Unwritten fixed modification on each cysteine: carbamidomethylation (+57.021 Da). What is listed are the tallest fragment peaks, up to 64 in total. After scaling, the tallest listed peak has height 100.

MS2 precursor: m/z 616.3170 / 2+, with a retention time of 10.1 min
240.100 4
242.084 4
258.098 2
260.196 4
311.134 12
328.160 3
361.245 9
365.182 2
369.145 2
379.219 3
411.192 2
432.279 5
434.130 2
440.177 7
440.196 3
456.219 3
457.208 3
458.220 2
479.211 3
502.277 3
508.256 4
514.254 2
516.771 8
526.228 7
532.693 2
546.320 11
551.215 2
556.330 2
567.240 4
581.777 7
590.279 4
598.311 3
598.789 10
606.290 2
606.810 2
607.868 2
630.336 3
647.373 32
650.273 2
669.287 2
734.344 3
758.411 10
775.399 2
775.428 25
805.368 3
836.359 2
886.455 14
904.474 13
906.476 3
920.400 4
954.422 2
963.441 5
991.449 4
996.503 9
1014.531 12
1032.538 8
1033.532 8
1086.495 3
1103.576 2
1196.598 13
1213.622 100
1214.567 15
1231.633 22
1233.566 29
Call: QAQEQTNATLK (99%)
Mods: none; Formula: C50H86N16O20; Precursor mass error: -0.8 ppm; Protein: Uncharacterized protein (BruAb1_1277, Q57CM0); Position in protein: 126-136; Order not fixed by the main ion series: L10-K11
Assignments:
240.100 4 ?
242.084 4 ?
258.098 2 ?
260.196 4 y(2)+
311.134 12 b(3)-NH3+
328.160 3 b(3)+
361.245 9 y(3)+
365.182 2 ?
369.145 2 ?
379.219 3 y(7)-H2O++
411.192 2 ?
432.279 5 y(4)+
434.130 2 ?
440.177 7 b(4)-NH3+
440.196 3 ?
456.219 3 ?
457.208 3 b(4)+
458.220 2 ?
479.211 3 ?
502.277 3 ?
508.256 4 y(9)-NH3++
514.254 2 ?
516.771 8 y(9)++
526.228 7 ?
532.693 2 ?
546.320 11 y(5)+
551.215 2 ?
556.330 2 ?
567.240 4 ?
581.777 7 ?
590.279 4 ?
598.311 3 ?
598.789 10 ?
606.290 2 ?
606.810 2 ?
607.868 2 ?
630.336 3 y(6)-NH3+
647.373 32 y(6)+
650.273 2 ?
669.287 2 b(6)-NH3+
734.344 3 ?
758.411 10 y(7)-NH3+
775.399 2 ?
775.428 25 y(7)+
805.368 3 ?
836.359 2 ?
886.455 14 y(8)-H2O+
904.474 13 y(8)+
906.476 3 ?
920.400 4 ?
954.422 2 b(9)-H2O+
963.441 5 ?
991.449 4 ?
996.503 9 ?
1014.531 12 y(9)-H2O+
1032.538 8 y(9)+
1033.532 8 ?
1086.495 3 ?
1103.576 2 y(10)+
1196.598 13 ?
1213.622 100 ?
1214.567 15 ?
1231.633 22 p+
1233.566 29 ?

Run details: Taxon: Brucella abortus. Protease used: trypsin. Measured on timsTOF Pro.